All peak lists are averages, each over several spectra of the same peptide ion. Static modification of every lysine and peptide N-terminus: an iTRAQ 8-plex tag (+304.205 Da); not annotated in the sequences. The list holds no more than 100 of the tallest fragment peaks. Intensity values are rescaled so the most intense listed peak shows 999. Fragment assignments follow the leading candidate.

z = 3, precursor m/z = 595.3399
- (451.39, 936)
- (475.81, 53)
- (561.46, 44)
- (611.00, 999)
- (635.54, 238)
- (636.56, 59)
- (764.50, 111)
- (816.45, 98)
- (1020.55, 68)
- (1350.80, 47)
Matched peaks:
- b8++, 611.00
- y1+, 451.39
- y3+, 635.54
- y4+, 764.50
- b5-H2O+, 816.45
- b6+, 1020.55
- y3+ iso1, 636.56
- y5++, 475.81
Assignment: DIEATWEALK
Assignment confidence: 99%
Modified residues: only the fixed ones; Elemental formula: C67[13C]14H130N18[15N]2O24; Share of listed intensity explained: 97%; Residues the ladder does not order: D1-T5

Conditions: The biological material was derived from Arabidopsis thaliana. Fragmentation technique: CID. Fragment tolerance: 0.5 m/z.